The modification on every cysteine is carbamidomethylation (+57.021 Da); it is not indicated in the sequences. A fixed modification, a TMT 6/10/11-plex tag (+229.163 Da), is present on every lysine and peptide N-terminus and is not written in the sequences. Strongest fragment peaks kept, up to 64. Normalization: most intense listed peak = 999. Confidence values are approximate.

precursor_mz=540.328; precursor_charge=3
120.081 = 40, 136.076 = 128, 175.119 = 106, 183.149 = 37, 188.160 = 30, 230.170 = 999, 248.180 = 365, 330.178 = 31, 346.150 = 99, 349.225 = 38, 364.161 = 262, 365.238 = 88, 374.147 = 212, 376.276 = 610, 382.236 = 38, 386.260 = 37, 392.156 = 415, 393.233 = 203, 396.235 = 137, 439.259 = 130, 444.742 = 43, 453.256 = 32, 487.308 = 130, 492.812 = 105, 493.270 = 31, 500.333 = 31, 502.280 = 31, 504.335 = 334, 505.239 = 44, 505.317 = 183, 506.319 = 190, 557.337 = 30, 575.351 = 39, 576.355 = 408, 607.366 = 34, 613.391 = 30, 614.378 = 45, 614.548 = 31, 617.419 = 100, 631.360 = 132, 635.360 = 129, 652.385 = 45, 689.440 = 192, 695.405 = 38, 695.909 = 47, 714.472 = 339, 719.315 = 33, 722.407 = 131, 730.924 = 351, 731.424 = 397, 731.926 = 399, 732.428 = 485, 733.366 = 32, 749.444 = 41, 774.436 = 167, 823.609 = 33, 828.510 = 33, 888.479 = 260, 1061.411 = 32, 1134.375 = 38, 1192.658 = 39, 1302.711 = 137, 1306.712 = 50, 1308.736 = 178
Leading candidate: YLERNPLQK (99%)
Molecular formula: C68[13C]8H125N17[15N]2O19; Theoretical neutral mass: 1617.9608 Da; Bond coverage: 8 of 8
Annotated peaks: 376.276 -> y1; 504.335 -> y2; 617.419 -> y3; 714.472 -> y4; 828.510 -> y5; 492.812 -> y6^2; 557.337 -> y7^2; 393.233 -> b1; 506.319 -> b2; 635.360 -> b3; 396.235 -> b4^2; 453.256 -> b5^2; 487.308 -> y2-NH3; 349.225 -> y4-NH3^2; 774.436 -> b4-NH3; 888.479 -> b5-NH3; 444.742 -> b5-NH3^2; 493.270 -> b6-NH3^2; 365.238 -> a1; 607.366 -> a3; 136.076 -> imm Y; 230.170 -> tag ion

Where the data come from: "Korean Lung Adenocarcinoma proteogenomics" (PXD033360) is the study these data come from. The sample analysed here came from Homo sapiens. Experimental condition: material: lung tissue; clinical group: never-smoker lung adenocarcinoma without EGFR or ALK alteration; extract: tryptic peptides, high-pH reversed-phase fraction, global proteome; fraction: 12. Cleaved with trypsin. Instrument: Q Exactive, HCD.